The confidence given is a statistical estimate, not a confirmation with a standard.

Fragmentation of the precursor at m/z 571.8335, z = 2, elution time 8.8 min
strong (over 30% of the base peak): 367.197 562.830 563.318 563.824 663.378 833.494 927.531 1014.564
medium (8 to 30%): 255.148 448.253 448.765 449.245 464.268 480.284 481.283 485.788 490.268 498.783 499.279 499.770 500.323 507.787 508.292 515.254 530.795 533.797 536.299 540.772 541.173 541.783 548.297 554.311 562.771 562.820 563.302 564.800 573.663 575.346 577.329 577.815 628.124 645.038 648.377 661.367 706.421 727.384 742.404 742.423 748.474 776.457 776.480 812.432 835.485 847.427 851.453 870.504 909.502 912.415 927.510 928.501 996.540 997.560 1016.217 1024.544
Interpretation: KSGKYVLGYK [high, 99%]
PTMs: none
Elemental formula: C54H87N13O14
Calculated monoisotopic mass: 1141.6495 Da
Error: +2.5 ppm
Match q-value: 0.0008
From protein: Large ribosomal subunit protein eL30 (Rpl30, P62889)
Taxon: Mus musculus
Residues whose order the peaks leave open: Y5-V6
Annotated peaks: 255.148: b3-H2O; 367.197: y3; 448.253: internal-GKYV; 464.268: y8²⁺; 480.284: y4; 490.268: b9-NH3²⁺; 498.783: b9²⁺; 499.279: y9-NH3²⁺; 507.787: y9²⁺; 562.830: parent-H2O²⁺; 563.318: parent-NH3²⁺; 563.824: parent-NH3²⁺ iso1; 663.378: b6; 742.404: y6; 748.474: a7; 776.457: b7; 833.494: b8; 870.504: y7; 927.531: y8; 996.540: b9; 1014.564: y9

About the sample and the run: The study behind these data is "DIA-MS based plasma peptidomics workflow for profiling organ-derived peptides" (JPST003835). Sample: Mus musculus. Conditions of this sample: material: liver; extract: endogenous peptide extract. Keep in mind that nobody digested this sample with a protease before measuring it. Measurements were performed with timsTOF HT as the instrument.